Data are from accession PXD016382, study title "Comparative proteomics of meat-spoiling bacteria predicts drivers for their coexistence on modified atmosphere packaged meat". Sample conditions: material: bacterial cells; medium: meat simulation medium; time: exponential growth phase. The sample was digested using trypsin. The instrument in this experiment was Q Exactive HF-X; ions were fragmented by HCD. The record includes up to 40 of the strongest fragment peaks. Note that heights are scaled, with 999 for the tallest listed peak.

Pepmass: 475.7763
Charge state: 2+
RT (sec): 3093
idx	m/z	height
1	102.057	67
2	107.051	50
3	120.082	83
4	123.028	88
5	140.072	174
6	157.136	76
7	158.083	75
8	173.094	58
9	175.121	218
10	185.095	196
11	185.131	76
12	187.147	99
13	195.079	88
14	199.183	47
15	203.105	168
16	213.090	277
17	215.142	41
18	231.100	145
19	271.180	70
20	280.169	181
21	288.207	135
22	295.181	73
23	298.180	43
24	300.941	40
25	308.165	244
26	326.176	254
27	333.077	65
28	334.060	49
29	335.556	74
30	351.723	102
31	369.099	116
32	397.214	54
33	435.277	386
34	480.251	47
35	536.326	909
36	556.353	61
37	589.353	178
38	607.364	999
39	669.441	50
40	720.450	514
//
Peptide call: ETLATFLR (prob. 99%)
Elemental formula: C43H71N11O13; Theoretical neutral mass: 949.5233 Da; Mass error: +15.5 ppm; Share of listed intensity explained: 75%; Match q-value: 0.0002; Protein: Acyl-CoA synthetase (RAK27_14900, A0AAW9JZ88); Protein's organism: Carnobacterium maltaromaticum; Precursor neutral mass: 949.538 Da; Order not shown by the fragments: E1-T2
Assigned peaks: [(102.057, "a1"), (120.082, "immonium F"), (157.136, "int. LA-28"), (173.094, "int. AT"), (175.121, "y1"), (185.131, "int. LA"), (187.147, "int. TL-28"), (203.105, "a2"), (213.090, "b2-18"), (215.142, "int. TL"), (231.100, "b2"), (271.180, "y2-17"), (288.207, "y2"), (295.181, "y5-18^2"), (326.176, "b3-18"), (351.723, "y6-18^2"), (397.214, "b4-18"), (435.277, "y3"), (536.326, "y4"), (589.353, "y5-18"), (607.364, "y5"), (720.450, "y6")]